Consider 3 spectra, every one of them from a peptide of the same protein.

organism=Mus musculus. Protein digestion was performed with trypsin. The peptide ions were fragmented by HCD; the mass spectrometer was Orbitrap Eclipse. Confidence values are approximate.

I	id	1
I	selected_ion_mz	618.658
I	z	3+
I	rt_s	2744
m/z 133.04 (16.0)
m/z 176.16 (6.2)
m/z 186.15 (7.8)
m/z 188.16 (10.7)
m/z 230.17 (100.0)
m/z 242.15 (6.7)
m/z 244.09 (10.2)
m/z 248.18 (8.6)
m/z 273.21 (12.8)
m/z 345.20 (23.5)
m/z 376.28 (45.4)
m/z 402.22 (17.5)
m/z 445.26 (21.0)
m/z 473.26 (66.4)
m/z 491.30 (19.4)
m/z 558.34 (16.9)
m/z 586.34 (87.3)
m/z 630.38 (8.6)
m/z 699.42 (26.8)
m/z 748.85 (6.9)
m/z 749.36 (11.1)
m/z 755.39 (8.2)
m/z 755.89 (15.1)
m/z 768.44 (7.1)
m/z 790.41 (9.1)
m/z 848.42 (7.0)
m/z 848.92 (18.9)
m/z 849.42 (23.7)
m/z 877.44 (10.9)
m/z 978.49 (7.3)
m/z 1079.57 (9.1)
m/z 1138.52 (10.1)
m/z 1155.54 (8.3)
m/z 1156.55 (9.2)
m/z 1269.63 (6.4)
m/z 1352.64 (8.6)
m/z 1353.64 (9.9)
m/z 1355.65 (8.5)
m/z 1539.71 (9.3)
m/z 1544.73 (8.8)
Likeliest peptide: (tmt)-DGALIC(cam)TSC(cam)RDK(tmt)
Match probability: 99%
Ion assignments: 133.04 = imm(C(cam)) | 230.17 = tag ion | 242.15 = GAL internal | 345.20 = b1 | 376.28 = y1 | 402.22 = b2 | 445.26 = a3 | 473.26 = b3 | 491.30 = y2 | 558.34 = a4 | 586.34 = b4 | 630.38 = y3-NH3 | 699.42 = b5 | 755.39 = y11^2 | 790.41 = y4-NH3 | 877.44 = y5-NH3 | 978.49 = y6-NH3 | 1138.52 = y7-NH3 | 1155.54 = y7 | 1156.55 = y7+i

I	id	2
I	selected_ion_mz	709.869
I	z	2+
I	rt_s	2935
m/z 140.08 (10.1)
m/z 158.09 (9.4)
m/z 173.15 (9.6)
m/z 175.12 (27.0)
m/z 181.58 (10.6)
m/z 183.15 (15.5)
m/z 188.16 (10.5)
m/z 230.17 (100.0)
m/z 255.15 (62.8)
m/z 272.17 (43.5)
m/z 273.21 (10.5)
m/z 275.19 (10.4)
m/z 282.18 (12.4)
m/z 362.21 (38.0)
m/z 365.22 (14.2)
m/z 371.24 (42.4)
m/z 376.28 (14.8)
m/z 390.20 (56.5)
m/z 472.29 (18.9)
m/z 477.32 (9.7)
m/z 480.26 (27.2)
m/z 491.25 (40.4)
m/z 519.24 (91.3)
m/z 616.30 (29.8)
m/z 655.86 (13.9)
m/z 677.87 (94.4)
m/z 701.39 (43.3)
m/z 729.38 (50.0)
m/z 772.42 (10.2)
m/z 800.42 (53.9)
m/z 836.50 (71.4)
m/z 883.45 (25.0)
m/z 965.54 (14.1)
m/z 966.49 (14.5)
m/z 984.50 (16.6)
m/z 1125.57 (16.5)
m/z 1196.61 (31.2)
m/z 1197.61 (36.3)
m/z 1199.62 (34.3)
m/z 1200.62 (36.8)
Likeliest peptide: (tmt)-C(cam)EPIAM(ox)TVPR
Match probability: 99%
Ion assignments: 158.09 = y1-NH3 | 175.12 = y1 | 230.17 = tag ion | 255.15 = y2-NH3 | 272.17 = y2 | 282.18 = PIA internal | 362.21 = a1 | 371.24 = y3 | 390.20 = b1 | 472.29 = y4 | 491.25 = a2 | 519.24 = b2 | 616.30 = b3 | 677.87 = prec-CH4SO^2 | 701.39 = a4 | 729.38 = b4 | 772.42 = a5 | 800.42 = b5 | 836.50 = y8-CH4SO | 883.45 = b6-CH4SO | 965.54 = y9-CH4SO | 984.50 = b7-CH4SO

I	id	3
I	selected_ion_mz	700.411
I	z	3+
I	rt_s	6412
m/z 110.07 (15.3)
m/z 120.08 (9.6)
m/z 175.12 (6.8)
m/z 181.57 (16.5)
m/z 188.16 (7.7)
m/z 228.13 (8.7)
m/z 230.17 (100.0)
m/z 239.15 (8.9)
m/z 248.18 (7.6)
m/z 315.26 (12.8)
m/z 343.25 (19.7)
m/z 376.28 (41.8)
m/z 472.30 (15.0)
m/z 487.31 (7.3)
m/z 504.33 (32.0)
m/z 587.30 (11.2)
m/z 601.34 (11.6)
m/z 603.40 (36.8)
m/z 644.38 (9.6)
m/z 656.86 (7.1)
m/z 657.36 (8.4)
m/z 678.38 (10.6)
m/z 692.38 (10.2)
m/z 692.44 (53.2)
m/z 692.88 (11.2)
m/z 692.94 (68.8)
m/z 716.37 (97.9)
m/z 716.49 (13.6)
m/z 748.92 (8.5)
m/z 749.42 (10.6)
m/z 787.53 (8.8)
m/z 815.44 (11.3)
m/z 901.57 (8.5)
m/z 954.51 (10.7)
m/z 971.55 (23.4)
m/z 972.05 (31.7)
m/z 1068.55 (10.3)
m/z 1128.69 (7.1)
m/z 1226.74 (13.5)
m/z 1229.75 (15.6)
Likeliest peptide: (tmt)-LEEDVRNLNAIVQK(tmt)
Match probability: 99%
Ion assignments: 228.13 = NL internal | 230.17 = tag ion | 315.26 = a1 | 343.25 = b1 | 376.28 = y1 | 472.30 = b2 | 487.31 = y2-NH3 | 504.33 = y2 | 601.34 = b3 | 603.40 = y3 | 656.86 = b9^2 | 657.36 = b9^2+i | 692.38 = b10^2 | 692.44 = y10^2 | 692.88 = b10^2+i | 692.94 = y10^2+i | 716.37 = b4 | 716.49 = y4 | 748.92 = b11^2 | 749.42 = b11^2+i | 787.53 = y5 | 815.44 = b5 | 901.57 = y6 | 954.51 = b6-NH3 | 1068.55 = b7-NH3 | 1128.69 = y8

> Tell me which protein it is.
Coronin-1A (Coro1a, O89053).

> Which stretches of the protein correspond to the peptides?
DGALICTSCRDK (187-198), CEPIAMTVPR (345-354), LEEDVRNLNAIVQK (433-446).

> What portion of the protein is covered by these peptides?
Residue count: 36 covered of 461 total (8%).